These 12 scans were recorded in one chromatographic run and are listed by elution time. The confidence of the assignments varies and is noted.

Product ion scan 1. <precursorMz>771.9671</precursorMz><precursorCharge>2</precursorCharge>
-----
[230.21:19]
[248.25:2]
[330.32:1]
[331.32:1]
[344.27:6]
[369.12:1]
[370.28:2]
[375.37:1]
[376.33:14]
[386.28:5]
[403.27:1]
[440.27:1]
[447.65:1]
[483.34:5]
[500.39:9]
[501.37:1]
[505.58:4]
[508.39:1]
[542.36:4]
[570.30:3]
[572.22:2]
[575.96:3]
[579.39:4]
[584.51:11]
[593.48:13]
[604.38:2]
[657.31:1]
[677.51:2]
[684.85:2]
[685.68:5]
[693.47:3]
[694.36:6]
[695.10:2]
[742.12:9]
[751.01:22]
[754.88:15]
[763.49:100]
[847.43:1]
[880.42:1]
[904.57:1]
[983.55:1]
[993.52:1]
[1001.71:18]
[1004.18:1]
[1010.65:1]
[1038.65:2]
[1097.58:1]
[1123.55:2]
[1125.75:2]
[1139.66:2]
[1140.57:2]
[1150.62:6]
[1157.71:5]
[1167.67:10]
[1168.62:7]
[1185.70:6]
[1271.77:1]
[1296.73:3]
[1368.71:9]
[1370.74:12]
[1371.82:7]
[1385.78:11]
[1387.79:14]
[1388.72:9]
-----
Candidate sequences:
1. (tmt)-RRPGGWVEK(tmt) (0.99)
PTMs: a TMT 6/10/11-plex tag on the N-terminus and a TMT 6/10/11-plex tag on K9
Molecular formula: C64[13C]8H117N19[15N]2O16
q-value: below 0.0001
Order not fixed by the main ion series: P3-W6
Matched peaks: 1001.71 -> y_7 | 376.33 -> y_1 | 584.51 -> b_8++ | 1167.67 -> b_8 | 1168.62 -> b_8 M+1 | 1150.62 -> b_8-NH3 | 1157.71 -> y_8 | 386.28 -> b_1 | 542.36 -> b_2 | 579.39 -> y_8++ | 505.58 -> y_2 | 1140.57 -> y_8-NH3 | 1038.65 -> b_7 | 604.38 -> y_3

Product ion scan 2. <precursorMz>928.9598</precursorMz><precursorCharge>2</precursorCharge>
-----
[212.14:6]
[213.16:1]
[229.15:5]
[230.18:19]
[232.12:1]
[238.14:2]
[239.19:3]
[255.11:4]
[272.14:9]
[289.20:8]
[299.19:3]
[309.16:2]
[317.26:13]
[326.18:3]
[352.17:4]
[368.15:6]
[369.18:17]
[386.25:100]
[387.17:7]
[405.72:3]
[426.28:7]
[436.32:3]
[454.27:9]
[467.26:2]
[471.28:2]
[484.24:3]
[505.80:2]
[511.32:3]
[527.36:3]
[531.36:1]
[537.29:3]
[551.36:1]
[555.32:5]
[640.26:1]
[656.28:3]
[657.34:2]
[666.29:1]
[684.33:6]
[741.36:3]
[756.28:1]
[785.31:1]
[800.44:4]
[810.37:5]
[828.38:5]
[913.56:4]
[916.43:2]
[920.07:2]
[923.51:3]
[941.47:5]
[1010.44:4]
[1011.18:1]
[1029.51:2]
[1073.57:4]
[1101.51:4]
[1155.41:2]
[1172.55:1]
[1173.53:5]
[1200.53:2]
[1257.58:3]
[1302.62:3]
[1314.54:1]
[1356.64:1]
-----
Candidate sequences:
1. (tmt)-SHTEGSLC(cam)VGVDPNR (0.99)
PTMs: a TMT 6/10/11-plex tag on the N-terminus and carbamidomethylation on C8
Molecular formula: C73[13C]4H126N23[15N]O27S
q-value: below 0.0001
Order not fixed by the main ion series: P13-R15
Matched peaks: 386.25 -> y_3 | 369.18 -> y_3-NH3 | 317.26 -> b_1 | 454.27 -> b_2 | 272.14 -> y_2-NH3 | 289.20 -> y_2 or a_1 | 426.28 -> a_2 | 387.17 -> y_3 M+1 | 684.33 -> b_4 | 368.15 -> y_3-H2O | 828.38 -> b_6 | 555.32 -> b_3 | 810.37 -> b_6-H2O | 1173.53 -> y_11 | 941.47 -> b_7 | 1101.51 -> b_8 | 1073.57 -> a_8 | 800.44 -> a_6 | 913.56 -> a_7 | 656.28 -> a_4 | 527.36 -> a_3 | 1257.58 -> b_10 | 1302.62 -> y_12 | 436.32 -> b_2-H2O | 741.36 -> b_5 | 923.51 -> b_7-H2O | 484.24 -> y_4-NH3 | 537.29 -> b_3-H2O | 657.34 -> y_6 | 920.07 -> prec-H2O++ | 666.29 -> b_4-H2O | 1356.64 -> b_11

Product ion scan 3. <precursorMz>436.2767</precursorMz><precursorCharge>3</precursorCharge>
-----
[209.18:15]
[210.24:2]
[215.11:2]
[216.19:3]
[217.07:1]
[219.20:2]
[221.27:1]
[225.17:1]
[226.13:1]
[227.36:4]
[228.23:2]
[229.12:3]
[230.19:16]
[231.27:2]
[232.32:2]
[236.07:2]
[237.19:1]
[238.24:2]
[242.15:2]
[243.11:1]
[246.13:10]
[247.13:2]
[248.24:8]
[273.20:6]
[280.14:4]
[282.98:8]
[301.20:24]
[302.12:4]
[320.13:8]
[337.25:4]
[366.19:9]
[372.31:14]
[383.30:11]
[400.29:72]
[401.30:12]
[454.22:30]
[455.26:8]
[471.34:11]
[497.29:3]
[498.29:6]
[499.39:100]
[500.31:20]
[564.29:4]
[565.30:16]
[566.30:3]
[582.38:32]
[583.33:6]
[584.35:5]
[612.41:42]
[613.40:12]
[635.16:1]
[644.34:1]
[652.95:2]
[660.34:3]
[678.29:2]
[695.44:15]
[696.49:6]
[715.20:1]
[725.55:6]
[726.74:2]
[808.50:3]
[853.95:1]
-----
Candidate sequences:
1. (tmt)-AVVIIQAHAR (0.99)
PTMs: a TMT 6/10/11-plex tag on the N-terminus
Molecular formula: C56[13C]4H104N17[15N]O14
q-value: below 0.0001
Order not fixed by the main ion series: A9-R10
Matched peaks: 499.39 -> b_3 | 400.29 -> b_2 | 612.41 -> b_4 | 582.38 -> y_5 | 454.22 -> y_4 | 301.20 -> b_1 | 500.31 -> b_3 M+1 | 565.30 -> y_5-NH3 | 695.44 -> y_6 | 372.31 -> a_2 | 613.40 -> b_4 M+1 | 401.30 -> b_2 M+1 | 471.34 -> a_3 | 383.30 -> y_3 | 246.13 -> y_2 | 366.19 -> y_3-NH3 | 455.26 -> y_4 M+1 | 583.33 -> y_5 M+1 | 273.20 -> a_1 | 725.55 -> b_5 | 696.49 -> y_6 M+1 | 808.50 -> y_7 | 566.30 -> y_5-NH3 M+1 | 229.12 -> y_2-NH3 | 726.74 -> b_5 M+1

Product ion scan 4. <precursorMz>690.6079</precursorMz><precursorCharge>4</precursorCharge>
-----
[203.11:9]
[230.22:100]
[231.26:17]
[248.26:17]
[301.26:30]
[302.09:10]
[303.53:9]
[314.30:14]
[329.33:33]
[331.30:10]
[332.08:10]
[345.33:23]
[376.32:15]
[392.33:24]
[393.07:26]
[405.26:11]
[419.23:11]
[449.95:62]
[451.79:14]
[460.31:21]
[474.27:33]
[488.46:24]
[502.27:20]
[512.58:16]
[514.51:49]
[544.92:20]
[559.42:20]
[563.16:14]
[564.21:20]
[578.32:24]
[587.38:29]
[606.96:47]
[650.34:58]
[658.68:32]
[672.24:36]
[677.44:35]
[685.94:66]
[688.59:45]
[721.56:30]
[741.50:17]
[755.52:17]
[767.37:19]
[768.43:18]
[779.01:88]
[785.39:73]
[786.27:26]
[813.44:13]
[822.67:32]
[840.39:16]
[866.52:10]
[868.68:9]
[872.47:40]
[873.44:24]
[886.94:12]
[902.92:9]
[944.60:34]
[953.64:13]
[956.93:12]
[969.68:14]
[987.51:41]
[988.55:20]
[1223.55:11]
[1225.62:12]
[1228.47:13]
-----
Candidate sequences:
1. (tmt)-VPK(tmt)DEQGSAADSEDSPTIEAVR (0.99)
PTMs: a TMT 6/10/11-plex tag on the N-terminus and a TMT 6/10/11-plex tag on K3
Molecular formula: C110[13C]8H193N29[15N]2O44
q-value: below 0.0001
Order not fixed by the main ion series: P2-K3, D11-S12, A20-R22
Matched peaks: 779.01 -> b_11++ or y_20+++ | 785.39 -> y_7 | 685.94 -> b_9++ | 449.95 -> b_4++ | 650.34 -> b_8++ | 514.51 -> b_5++ | 606.96 -> b_7++ | 688.59 -> y_6 | 987.51 -> y_9 | 872.47 -> y_8 | 944.60 -> b_14++ | 329.33 -> b_1 | 474.27 -> y_4 | 822.67 -> b_12++ | 301.26 -> a_1 | 721.56 -> b_10++ | 587.38 -> y_5 | 786.27 -> y_7 M+1 | 392.33 -> b_3++ | 873.44 -> y_8 M+1 | 578.32 -> b_6++ | 345.33 -> y_3 | 988.55 -> y_9 M+1 | 755.52 -> a_3 | 813.44 -> b_12-H2O++ | 886.94 -> b_13++

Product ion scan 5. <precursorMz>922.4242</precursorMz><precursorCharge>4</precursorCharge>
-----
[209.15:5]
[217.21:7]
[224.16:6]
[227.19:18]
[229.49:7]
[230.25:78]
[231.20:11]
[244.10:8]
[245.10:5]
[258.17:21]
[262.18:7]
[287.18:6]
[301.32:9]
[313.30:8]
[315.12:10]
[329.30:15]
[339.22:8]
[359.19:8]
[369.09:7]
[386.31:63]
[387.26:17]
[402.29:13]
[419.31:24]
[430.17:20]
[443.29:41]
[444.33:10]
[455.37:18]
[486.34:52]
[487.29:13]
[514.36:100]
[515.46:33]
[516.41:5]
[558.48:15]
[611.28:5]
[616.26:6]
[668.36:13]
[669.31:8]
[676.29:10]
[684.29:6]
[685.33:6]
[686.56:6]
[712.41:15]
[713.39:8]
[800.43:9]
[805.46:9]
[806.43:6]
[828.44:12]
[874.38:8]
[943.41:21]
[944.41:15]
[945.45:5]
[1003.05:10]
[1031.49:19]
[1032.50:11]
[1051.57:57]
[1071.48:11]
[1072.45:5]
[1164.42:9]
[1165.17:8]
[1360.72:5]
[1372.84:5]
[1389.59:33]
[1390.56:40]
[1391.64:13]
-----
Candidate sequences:
1. (tmt)-VGGAPGC(cam)DQC(cam)EPEPC(cam)PK(tmt)PC(cam)TPEEQEPFR (0.99)
PTMs: a TMT 6/10/11-plex tag on the N-terminus, carbamidomethylation on C7, carbamidomethylation on C10, carbamidomethylation on C15, a TMT 6/10/11-plex tag on K17 and carbamidomethylation on C19
Molecular formula: C149[13C]8H242N40[15N]2O52S4
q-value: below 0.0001
Order not fixed by the main ion series: P12-K17, P18-T20, P21-E22, Q24-E25, P26-R28
Matched peaks: 514.36 -> b_4 | 386.31 -> b_2 | 486.34 -> a_4 | 443.29 -> b_3 | 1389.59 -> y_11 | 515.46 -> b_4 M+1 | 419.31 -> y_3 | 943.41 -> b_8 | 1031.49 -> y_8 | 387.26 -> b_2 M+1 | 329.30 -> b_1 | 944.41 -> b_8 M+1 | 402.29 -> y_3-NH3 | 668.36 -> b_6 | 828.44 -> b_7 | 1032.50 -> y_8 M+1 | 1071.48 -> b_9 | 444.33 -> b_3 M+1 | 676.29 -> y_5 | 301.32 -> a_1 | 1164.42 -> y_17++ | 800.43 -> a_7 | 805.46 -> y_6 | 616.26 -> b_10++ | 611.28 -> b_5 | 1372.84 -> y_20++ | 1072.45 -> b_9 M+1 | 1360.72 -> b_11

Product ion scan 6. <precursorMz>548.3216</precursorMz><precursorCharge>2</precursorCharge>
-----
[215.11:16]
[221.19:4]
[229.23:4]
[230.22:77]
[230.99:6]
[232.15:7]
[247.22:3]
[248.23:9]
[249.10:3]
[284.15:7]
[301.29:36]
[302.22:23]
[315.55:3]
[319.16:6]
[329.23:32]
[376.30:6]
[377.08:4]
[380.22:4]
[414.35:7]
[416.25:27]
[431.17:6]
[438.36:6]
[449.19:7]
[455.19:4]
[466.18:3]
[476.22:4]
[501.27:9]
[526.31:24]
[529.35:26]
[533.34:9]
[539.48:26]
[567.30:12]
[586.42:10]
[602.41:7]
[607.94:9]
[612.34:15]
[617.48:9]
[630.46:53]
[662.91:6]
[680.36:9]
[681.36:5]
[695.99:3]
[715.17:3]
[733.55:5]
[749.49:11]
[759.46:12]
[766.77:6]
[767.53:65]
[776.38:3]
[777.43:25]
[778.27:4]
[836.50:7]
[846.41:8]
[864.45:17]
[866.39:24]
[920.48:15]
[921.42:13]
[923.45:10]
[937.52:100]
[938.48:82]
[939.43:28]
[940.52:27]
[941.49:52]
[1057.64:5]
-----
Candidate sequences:
1. (tmt)-VSLTFSGR (0.99)
PTMs: a TMT 6/10/11-plex tag on the N-terminus
Molecular formula: C46[13C]4H83N12[15N]O14
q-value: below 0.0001
Order not fixed by the main ion series: G7-R8
Matched peaks: 767.53 -> y_7 | 630.46 -> b_4 | 301.29 -> a_1 | 329.23 -> b_1 | 416.25 -> b_2 | 539.48 -> prec-H2O++ | 529.35 -> b_3 | 777.43 -> b_5 | 864.45 -> b_6 | 215.11 -> y_2-NH3 | 612.34 -> b_4-H2O | 567.30 -> y_5 | 759.46 -> b_5-H2O | 680.36 -> y_6 | 501.27 -> a_3 | 846.41 -> b_6-H2O | 284.15 -> y_5++ | 836.50 -> a_6 | 232.15 -> y_2 | 602.41 -> a_4 | 449.19 -> y_4-NH3 | 319.16 -> y_3 | 681.36 -> y_6 M+1 | 778.27 -> b_5 M+1 | 466.18 -> y_4

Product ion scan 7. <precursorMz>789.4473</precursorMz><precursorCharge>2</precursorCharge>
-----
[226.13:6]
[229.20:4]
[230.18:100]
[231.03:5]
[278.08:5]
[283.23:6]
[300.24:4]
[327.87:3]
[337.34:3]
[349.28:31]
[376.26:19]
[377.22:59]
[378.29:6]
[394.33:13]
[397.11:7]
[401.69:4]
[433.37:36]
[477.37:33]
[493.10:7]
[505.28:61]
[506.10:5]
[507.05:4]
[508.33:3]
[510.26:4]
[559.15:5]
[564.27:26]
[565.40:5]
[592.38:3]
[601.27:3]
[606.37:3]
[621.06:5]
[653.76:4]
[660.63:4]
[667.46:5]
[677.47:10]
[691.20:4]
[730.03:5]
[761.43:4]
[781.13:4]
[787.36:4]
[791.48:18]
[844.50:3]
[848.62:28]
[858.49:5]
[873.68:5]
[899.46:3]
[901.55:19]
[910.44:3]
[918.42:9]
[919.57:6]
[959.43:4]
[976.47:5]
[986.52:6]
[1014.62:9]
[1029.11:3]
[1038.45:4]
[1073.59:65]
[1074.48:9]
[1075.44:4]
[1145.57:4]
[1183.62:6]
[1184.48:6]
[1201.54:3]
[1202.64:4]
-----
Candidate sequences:
1. (tmt)-FQPQGNIMGK(tmt) (0.99)
PTMs: a TMT 6/10/11-plex tag on the N-terminus and a TMT 6/10/11-plex tag on K10
Molecular formula: C65[13C]8H118N16[15N]2O18S
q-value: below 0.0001
Order not fixed by the main ion series: none
Matched peaks: 1073.59 -> y_8 | 505.28 -> b_2 | 377.22 -> b_1 | 433.37 -> y_2 | 477.37 -> a_2 | 349.28 -> a_1 | 848.62 -> y_6 | 564.27 -> y_3 | 376.26 -> y_1 | 901.55 -> b_6 | 791.48 -> y_5 | 677.47 -> y_4 | 1074.48 -> y_8 M+1 | 1014.62 -> b_7 | 378.29 -> b_1 M+1 | 1183.62 -> y_9-H2O | 506.10 -> b_2 M+1 | 565.40 -> y_3 M+1 | 976.47 -> y_7 | 1202.64 -> b_9 | 787.36 -> b_5 | 1145.57 -> b_8

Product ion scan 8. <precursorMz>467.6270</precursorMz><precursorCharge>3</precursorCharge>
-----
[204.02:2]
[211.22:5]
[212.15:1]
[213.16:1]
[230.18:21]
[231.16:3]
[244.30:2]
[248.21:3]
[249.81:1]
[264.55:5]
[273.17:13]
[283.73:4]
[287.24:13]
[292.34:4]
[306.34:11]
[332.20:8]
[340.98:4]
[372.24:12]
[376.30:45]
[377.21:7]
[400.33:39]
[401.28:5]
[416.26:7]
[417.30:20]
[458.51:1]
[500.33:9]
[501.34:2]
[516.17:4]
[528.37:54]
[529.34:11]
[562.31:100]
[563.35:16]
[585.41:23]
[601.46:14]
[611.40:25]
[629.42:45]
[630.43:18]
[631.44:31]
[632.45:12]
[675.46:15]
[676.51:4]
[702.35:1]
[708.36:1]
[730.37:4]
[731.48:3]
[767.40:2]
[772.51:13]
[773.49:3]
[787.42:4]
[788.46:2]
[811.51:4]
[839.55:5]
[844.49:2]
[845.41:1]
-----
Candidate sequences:
1. (tmt)-GLQTPIWK(tmt) (0.99)
PTMs: a TMT 6/10/11-plex tag on the N-terminus and a TMT 6/10/11-plex tag on K8
Molecular formula: C61[13C]8H111N13[15N]2O15
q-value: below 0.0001
Order not fixed by the main ion series: none
Matched peaks: 562.31 -> y_2 | 528.37 -> b_3 | 376.30 -> y_1 | 629.42 -> b_4 | 400.33 -> b_2 | 611.40 -> b_4-H2O | 630.43 -> b_4 M+1 | 563.35 -> y_2 M+1 | 675.46 -> y_3 | 772.51 -> y_4 | 287.24 -> b_1 | 372.24 -> a_2 | 306.34 -> b_4-H2O++ | 529.34 -> b_3 M+1 | 500.33 -> a_3 | 377.21 -> y_1 M+1 | 839.55 -> b_6 | 401.28 -> b_2 M+1 | 676.51 -> y_3 M+1 | 773.49 -> y_4 M+1

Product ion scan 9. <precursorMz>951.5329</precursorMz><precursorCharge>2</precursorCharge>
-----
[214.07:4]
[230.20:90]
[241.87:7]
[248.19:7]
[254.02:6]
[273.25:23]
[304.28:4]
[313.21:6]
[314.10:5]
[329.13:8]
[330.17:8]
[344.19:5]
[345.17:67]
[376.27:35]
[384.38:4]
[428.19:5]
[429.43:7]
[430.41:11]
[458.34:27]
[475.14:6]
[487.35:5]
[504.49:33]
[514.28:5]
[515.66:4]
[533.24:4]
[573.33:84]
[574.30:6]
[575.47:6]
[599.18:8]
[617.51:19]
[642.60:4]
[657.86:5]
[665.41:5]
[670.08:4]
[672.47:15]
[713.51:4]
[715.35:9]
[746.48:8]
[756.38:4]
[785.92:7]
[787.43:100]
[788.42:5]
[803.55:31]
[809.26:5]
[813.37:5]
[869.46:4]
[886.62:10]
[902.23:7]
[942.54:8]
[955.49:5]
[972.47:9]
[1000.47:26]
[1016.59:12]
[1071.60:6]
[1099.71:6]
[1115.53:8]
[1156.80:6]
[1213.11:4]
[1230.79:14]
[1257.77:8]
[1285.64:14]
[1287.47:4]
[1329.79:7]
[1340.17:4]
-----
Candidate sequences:
1. (tmt)-DIDVDVNVGEIQK(tmt) (0.99)
PTMs: a TMT 6/10/11-plex tag on the N-terminus and a TMT 6/10/11-plex tag on K13
Molecular formula: C77[13C]8H142N18[15N]2O28
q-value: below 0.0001
Order not fixed by the main ion series: none
Matched peaks: 787.43 -> b_5 | 573.33 -> b_3 | 345.17 -> b_1 | 376.27 -> y_1 | 504.49 -> y_2 | 803.55 -> y_5 | 458.34 -> b_2 | 1000.47 -> b_7 | 617.51 -> y_3 | 672.47 -> b_4 | 1285.64 -> b_10 | 1230.79 -> y_9 | 1016.59 -> y_7 | 430.41 -> a_2 | 886.62 -> b_6 | 972.47 -> a_7 | 942.54 -> prec-H2O++ | 746.48 -> y_4 | 1329.79 -> y_10 | 574.30 -> b_3 M+1 | 1099.71 -> b_8 | 1071.60 -> a_8 | 665.41 -> y_10++ | 788.42 -> b_5 M+1 | 487.35 -> y_2-NH3

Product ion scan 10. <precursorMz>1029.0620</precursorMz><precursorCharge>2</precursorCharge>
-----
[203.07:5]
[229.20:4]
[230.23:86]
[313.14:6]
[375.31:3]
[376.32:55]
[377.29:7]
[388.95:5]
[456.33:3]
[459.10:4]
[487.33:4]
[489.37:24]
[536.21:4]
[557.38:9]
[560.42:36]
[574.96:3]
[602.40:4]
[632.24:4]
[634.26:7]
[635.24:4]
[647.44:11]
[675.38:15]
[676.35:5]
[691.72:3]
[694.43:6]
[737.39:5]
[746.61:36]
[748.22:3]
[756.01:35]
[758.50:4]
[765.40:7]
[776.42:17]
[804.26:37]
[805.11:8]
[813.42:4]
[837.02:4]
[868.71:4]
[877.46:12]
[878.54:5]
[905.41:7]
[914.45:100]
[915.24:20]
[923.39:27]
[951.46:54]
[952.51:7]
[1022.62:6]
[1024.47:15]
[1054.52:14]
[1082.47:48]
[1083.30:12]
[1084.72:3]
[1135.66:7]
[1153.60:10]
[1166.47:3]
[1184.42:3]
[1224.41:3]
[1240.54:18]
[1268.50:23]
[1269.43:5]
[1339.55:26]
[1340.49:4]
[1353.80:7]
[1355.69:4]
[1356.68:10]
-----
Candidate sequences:
1. (tmt)-LVNFPMDGHAC(cam)PLK(tmt) (0.40)
2. (tmt)-FVQLC(cam)SELM(ox)NTLK(tmt) (0.05)
Different peptides fit this precursor.
Matched peaks under the best match: 914.45 -> b_6-NH3 | 376.32 -> y_1 | 746.61 -> y_4 | 489.37 -> y_2 | 1240.54 -> b_9 or y_9-NH3 | 675.38 -> a_4 | 647.44 -> b_10-H2O++ | 377.29 -> y_1 M+1

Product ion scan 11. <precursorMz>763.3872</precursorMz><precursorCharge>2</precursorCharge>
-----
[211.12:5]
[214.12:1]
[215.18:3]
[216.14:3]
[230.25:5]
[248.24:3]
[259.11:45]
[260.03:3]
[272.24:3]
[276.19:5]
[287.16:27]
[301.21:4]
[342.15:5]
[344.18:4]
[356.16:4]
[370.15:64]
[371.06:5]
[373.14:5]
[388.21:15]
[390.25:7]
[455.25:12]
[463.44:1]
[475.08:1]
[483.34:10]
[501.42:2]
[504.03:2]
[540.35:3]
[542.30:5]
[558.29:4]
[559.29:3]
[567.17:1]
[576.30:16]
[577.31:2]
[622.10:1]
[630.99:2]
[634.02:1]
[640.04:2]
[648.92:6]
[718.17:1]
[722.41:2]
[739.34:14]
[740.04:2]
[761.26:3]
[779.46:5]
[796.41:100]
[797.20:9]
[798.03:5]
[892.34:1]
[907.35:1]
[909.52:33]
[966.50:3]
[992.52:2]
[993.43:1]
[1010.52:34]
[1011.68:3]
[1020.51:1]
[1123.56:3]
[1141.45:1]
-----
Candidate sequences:
1. (tmt)-MGGVSGM(ox)AGLGSTR (0.45)
2. (tmt)-M(ox)GGVSGMAGLGSTR (0.10)
The doubt is over which residue is modified.
Matched peaks under the best match: 259.11 -> y_2-NH3 | 390.25 -> a_2 | 276.19 -> y_2

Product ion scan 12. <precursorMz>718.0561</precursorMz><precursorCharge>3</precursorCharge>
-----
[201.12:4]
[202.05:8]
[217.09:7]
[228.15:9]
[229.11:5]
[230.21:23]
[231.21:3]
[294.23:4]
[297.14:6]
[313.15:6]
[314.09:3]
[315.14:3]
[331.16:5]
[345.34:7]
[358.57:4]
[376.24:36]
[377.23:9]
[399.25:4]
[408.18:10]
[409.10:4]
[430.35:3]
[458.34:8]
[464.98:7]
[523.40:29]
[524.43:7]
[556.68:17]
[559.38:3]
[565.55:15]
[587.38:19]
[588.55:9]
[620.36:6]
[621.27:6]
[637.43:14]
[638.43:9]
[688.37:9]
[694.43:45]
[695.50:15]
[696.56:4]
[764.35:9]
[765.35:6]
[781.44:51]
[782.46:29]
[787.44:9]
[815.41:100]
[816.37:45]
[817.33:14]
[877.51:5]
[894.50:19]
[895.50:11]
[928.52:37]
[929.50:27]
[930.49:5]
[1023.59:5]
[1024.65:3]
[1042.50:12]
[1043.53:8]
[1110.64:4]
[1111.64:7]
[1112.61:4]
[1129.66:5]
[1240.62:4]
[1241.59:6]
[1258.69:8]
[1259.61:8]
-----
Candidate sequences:
1. (tmt)-DLEEVLNSELSGNFK(tmt) (0.99)
PTMs: a TMT 6/10/11-plex tag on the N-terminus and a TMT 6/10/11-plex tag on K15
Molecular formula: C89[13C]8H156N20[15N]2O32
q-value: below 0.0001
Order not fixed by the main ion series: E4-V5
Matched peaks: 815.41 -> b_5 or b_13++ | 781.44 -> y_5 | 694.43 -> y_4 | 928.52 -> b_6 | 376.24 -> y_1 | 523.40 -> y_2 | 782.46 -> y_5 M+1 | 929.50 -> b_6 M+1 | 587.38 -> b_3 | 894.50 -> y_6 | 695.50 -> y_4 M+1 | 565.55 -> b_8++ | 637.43 -> y_3 | 1042.50 -> b_7 | 895.50 -> y_6 M+1 | 408.18 -> b_5++ | 787.44 -> a_5 | 377.23 -> y_1 M+1 | 688.37 -> a_4 | 588.55 -> b_3 M+1 | 764.35 -> y_5-NH3 | 458.34 -> b_2 | 1043.53 -> b_7 M+1 | 1258.69 -> b_9 | 524.43 -> y_2 M+1 | 345.34 -> b_1 | 1111.64 -> b_8-H2O | 1241.59 -> b_9-NH3 | 620.36 -> y_3-NH3 | 1023.59 -> y_7 | 1129.66 -> b_8 | 877.51 -> y_6-NH3 | 1110.64 -> y_8 | 1240.62 -> b_9-H2O | 430.35 -> a_2 | 559.38 -> a_3

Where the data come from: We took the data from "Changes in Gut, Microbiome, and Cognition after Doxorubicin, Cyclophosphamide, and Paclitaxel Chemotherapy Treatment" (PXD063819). The specimen is from Mus musculus. Mice were treated with chemotherapy (doxorubicin, cyclophosphamide and paclitaxel) to relate intestinal inflammation, gut microbiome changes and cognitive changes. Proteins were quantified in one TMT multiplex combining treated and control samples, split into basic-pH super-fractions. Cleaved with trypsin. The instrument used was Orbitrap Eclipse. Fragment masses are of low resolution, good to about 0.5 m/z.